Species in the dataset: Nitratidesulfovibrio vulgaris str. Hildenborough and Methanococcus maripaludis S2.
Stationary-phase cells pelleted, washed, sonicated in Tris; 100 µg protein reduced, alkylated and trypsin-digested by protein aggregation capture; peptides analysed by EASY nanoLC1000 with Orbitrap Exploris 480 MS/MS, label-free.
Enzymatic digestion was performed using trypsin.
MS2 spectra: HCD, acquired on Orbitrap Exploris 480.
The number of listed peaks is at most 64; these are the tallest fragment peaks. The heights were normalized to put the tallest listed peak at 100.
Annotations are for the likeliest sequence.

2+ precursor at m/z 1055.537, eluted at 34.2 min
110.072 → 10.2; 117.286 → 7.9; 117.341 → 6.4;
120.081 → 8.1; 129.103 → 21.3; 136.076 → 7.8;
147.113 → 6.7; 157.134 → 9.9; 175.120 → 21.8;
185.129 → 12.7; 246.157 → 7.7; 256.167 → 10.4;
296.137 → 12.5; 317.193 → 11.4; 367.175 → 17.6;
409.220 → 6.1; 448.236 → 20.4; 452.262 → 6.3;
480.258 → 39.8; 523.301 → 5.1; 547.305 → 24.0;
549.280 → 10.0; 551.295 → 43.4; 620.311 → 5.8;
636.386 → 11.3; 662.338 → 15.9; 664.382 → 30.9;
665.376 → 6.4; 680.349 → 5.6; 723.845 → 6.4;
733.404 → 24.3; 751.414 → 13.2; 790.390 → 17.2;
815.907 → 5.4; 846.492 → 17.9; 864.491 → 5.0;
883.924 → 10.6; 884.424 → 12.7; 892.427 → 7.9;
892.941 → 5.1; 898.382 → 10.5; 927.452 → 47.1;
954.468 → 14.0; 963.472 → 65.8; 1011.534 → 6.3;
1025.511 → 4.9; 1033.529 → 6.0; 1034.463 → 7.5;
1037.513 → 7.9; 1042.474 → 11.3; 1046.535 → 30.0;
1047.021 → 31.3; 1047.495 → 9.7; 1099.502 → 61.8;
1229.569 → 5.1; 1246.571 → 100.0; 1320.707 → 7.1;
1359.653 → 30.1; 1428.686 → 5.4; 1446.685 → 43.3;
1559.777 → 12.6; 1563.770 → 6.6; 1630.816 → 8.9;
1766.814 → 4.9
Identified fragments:
y1 +R: 175.120
y2 +A: 246.157
y3 +A: 317.193
y4 +M: 448.236
y5 +V: 547.305
y6 +D: 662.338
y7 +Q: 790.390
y8 +H: 927.452
y9 +D: 1042.474
y10 +G: 1099.502
y11 +F: 1246.571
y12 +I: 1359.653
y13 +S: 1446.685
y13++: 723.845
y14 +L: 1559.777
y15 +A: 1630.816
y15++: 815.907
y16++ +H[Oxidation]: 892.427
y18++ +AA: 963.472
b2 +AI: 185.129
b3 +A: 256.167
b5 +AH[Oxidation]: 480.258
b6 +A: 551.295
b7 +L: 664.382
b8 +S: 751.414
b9 +I: 864.491
b15: 1563.770
y13-H2O: 1428.686
y16-NH3++: 883.924
y18-H2O++: 954.468
b8-H2O: 733.404
b9-H2O: 846.492
a2: 157.134
a5: 452.262
a6: 523.301
a7: 636.386
precursor-H2O++: 1046.535
precursor-NH3++: 1047.021
internal AAH[Oxidation]: 296.137
internal AAH[Oxidation]A: 367.175
internal IAAH[Oxidation]: 409.220
immonium H: 110.072
immonium F: 120.081
y16-NH3++ iso1: 884.424
Putative peptide: AIAAH[Oxidation]ALSIFGDHQDVMAAR
Chance of being right: 0.75
Close rivals: none
Neutral mass: 2109.059 Da